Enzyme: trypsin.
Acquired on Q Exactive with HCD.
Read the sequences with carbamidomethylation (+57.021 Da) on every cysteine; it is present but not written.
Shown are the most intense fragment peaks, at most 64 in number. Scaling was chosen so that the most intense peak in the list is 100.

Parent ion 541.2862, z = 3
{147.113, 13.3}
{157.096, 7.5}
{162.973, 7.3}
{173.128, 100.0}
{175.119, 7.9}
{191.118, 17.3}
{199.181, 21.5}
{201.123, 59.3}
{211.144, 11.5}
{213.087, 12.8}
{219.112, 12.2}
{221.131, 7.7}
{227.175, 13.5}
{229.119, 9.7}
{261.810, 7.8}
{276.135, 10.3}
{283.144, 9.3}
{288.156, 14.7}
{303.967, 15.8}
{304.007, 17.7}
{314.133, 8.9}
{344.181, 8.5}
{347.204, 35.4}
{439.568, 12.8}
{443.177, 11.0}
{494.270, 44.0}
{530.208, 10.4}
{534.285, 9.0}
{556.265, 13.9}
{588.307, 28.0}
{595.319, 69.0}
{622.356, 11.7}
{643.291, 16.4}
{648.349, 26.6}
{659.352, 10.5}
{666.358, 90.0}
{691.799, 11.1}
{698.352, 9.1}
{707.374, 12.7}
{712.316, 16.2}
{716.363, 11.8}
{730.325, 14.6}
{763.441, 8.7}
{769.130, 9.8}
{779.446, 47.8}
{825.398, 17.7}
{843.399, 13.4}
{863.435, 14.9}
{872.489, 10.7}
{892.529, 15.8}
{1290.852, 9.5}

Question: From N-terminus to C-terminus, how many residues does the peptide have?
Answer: The peptide is 15 residues long.

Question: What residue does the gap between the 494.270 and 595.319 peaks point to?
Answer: That is a gap of 101.049, so it matches threonine (T) (residue mass 101.048).

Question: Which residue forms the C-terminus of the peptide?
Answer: R (arginine).

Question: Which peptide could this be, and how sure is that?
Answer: SLSPDTELLATFATR
Confidence in the match: very strong, 99%

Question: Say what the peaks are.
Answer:
- a2, 173.128
- y6, 666.358
- y5, 595.319
- b2, 201.123
- y7, 779.446
- y4, 494.270
- y3, 347.204
- y6-H2O, 648.349
- int LL-CO, 199.181
- b8-H2O, 825.398
- int FA-CO, 191.118
- b7-H2O, 712.316
- y8, 892.529
- b3, 288.156
- b7, 730.325
- int PDTEL, 556.265
- int LL, 227.175
- b8, 843.399
- int PD, 213.087
- int FA, 219.112
- int PDTE, 443.177
- int PDT, 314.133
- int TEL, 344.181
- y1, 175.119